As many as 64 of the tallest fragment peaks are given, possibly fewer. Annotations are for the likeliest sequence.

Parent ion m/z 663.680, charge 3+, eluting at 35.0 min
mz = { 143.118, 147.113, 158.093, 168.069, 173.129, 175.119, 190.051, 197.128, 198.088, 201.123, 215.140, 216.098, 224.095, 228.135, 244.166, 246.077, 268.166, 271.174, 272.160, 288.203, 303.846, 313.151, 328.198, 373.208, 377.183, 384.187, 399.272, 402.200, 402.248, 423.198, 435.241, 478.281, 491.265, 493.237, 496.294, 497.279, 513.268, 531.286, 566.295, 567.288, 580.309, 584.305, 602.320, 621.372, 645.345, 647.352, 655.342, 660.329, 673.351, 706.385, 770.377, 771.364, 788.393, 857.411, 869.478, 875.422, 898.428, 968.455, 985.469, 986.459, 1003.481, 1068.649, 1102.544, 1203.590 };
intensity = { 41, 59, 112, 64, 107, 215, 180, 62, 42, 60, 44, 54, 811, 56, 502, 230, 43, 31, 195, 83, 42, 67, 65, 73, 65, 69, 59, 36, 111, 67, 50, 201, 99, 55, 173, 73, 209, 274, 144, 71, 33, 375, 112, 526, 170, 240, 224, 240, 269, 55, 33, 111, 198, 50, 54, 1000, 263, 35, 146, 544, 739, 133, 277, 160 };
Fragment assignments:
158.093,y1-NH3
173.129,int(TV-CO)
175.119,y1
197.128,int(LT-H2O)
198.088,int(QS-H2O)
201.123,int(TV)
215.140,int(LT)
216.098,int(QS)
228.135,int(VQ)
244.166,a2
271.174,y2-NH3
272.160,b2
288.203,y2
373.208,b3
402.248,y3
493.237,y8-H2O++
513.268,b5-H2O
584.305,b6-H2O
602.320,b6
655.342,b7-H2O
660.329,y5
673.351,b7
770.377,y6-H2O
771.364,y6-NH3
788.393,y6
857.411,y7-H2O
869.478,b9-H2O
875.422,y7
985.469,y8-H2O
986.459,y8-NH3
1003.481,y8
1102.544,y9
1203.590,y10
Suggested sequence: (cam)-TLTGTAALTVQSQEENLR
Confidence: weak, 55%
Neutral mass: 1988.018 Da

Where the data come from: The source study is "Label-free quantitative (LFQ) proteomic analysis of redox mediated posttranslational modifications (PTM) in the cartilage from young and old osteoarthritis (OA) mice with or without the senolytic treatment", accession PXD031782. Biological source: Mus musculus. The sample: strain: C57BL/6; material: knee joint cartilage; health: osteoarthritis (anterior cruciate ligament transection). Cleaved with trypsin. Instrument for these spectra: Q Exactive HF.